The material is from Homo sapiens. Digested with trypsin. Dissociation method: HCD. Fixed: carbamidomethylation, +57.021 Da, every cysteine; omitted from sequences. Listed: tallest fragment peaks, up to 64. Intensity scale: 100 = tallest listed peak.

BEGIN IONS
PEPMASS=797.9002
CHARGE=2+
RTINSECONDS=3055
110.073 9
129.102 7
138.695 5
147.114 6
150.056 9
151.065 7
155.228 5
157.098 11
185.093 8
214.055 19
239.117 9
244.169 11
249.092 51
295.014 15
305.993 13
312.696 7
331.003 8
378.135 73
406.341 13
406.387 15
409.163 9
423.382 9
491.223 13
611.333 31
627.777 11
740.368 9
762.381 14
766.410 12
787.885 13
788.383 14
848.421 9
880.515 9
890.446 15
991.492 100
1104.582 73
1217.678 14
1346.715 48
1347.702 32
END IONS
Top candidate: TM[+15.9949]ELLTQNWDLSK, 99%
Modified residues: oxidation on M2; Chemical formula: C69H111N17O24S; Theoretical neutral mass: 1593.7709 Da; Precursor mass error: +9.4 ppm; Cleavages seen: 7 of 12; From protein: Abnormal spindle-like microcephaly-associated protein (ASPM, Q8IZT6); Protein positions: 981-993
Labelled peaks:
129.102: y1-H2O
147.114: y1
185.093: b2-CH4SO
249.092: b2
378.135: b3
491.223: b4
762.381: y6
890.446: y7
991.492: y8
1104.582: y9
1217.678: y10
1346.715: y11